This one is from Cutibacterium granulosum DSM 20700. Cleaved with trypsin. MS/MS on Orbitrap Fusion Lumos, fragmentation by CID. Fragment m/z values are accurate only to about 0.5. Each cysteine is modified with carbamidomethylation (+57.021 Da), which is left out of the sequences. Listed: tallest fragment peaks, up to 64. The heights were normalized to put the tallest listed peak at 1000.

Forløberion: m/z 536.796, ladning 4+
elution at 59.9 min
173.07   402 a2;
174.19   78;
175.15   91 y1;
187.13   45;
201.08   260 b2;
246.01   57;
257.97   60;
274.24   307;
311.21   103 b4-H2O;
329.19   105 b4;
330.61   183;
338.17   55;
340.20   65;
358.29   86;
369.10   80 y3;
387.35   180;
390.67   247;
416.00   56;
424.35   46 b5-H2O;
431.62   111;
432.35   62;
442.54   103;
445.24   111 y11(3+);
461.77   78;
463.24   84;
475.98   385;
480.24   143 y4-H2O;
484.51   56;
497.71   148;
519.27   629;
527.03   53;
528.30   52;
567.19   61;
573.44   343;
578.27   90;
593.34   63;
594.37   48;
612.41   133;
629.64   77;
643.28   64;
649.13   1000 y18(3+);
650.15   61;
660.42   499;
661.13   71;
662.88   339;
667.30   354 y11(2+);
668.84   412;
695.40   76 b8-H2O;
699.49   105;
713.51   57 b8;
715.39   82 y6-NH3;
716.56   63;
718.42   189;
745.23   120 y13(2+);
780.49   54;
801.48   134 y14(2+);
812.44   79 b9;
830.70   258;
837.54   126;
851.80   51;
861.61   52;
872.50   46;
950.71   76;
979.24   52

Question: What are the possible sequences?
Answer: SLGALTIGVVTRPFSFEGHR
Conf.: secure
Also possible: none close